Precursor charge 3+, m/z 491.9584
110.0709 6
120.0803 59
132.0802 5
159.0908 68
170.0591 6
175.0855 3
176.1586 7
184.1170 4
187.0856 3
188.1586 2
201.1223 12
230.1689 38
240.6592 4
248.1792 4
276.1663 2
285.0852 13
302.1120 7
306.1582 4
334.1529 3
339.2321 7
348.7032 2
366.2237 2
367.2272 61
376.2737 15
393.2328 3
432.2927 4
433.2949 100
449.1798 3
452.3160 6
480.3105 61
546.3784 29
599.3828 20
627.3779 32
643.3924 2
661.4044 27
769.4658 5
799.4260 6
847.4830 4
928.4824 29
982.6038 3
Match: [+229.1629]-HLFWDIGK[+229.1629]
Confidence: 99%
Modifications: a TMT 6/10/11-plex tag on the N-terminus and a TMT 6/10/11-plex tag on K8
Molecular formula: C66[13C]8H110N14[15N]2O15
Calculated monoisotopic mass: 1472.8546 Da
Error: -0.8 ppm
Share of listed intensity explained: 88%
Measured neutral mass: 1472.853 Da
Order not shown by the fragments: none
Peak identities:
- 376.2737: y1+
- 433.2949: y2+
- 546.3784: y3+
- 661.4044: y4+
- 847.4830: y5+
- 367.2272: b1+
- 184.1170: b1++
- 480.3105: b2+
- 240.6592: b2++
- 627.3779: b3+
- 928.4824: b5+
- 643.3924: y4-H2O+
- 339.2321: a1+
- 452.3160: a2+
- 599.3828: a3+
- 302.1120: internal WD
- 306.1582: internal FW-CO
- 334.1529: internal FW
- 449.1798: internal FWD
- 110.0709: imm(H)
- 120.0803: imm(F)
- 159.0908: imm(W)
- 230.1689: intact tag

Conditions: The origin of the sample is Nematostella vectensis. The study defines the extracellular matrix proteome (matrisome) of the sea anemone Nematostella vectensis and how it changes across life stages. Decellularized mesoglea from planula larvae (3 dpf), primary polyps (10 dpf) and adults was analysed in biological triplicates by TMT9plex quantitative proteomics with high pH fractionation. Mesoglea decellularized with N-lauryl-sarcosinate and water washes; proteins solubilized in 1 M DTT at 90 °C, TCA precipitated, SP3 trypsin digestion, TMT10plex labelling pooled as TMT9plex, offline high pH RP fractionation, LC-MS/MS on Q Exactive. Digestion: trypsin. Spectrometer: Q Exactive.